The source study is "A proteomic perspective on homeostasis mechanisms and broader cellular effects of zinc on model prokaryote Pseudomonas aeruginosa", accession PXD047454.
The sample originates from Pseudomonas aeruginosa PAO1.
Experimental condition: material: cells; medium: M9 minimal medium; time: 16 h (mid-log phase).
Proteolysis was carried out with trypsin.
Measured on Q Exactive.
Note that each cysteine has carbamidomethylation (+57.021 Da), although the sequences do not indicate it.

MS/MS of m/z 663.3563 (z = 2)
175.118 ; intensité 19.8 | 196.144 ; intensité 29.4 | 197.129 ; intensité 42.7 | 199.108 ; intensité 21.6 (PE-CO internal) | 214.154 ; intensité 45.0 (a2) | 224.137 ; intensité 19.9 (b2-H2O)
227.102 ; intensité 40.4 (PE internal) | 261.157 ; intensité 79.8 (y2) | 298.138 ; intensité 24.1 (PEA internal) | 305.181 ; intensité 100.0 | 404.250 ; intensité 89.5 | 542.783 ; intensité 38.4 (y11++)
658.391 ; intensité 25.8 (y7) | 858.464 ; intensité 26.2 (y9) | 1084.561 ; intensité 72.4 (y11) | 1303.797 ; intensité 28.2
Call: QLPEAEALAAANK
Certainty: probable, 90%
Other possibilities: none found
Mods: none; Formula: C57H96N16O20; Calculated monoisotopic mass: 1324.6987 Da; Backbone bonds with an ion: 4 of 12; Organism: Pseudomonas aeruginosa; Observed mass: 1324.698 Da; Order not fixed by the main ion series: Q1-L2, P3-E4, A5-E6, A7-A11, N12-K13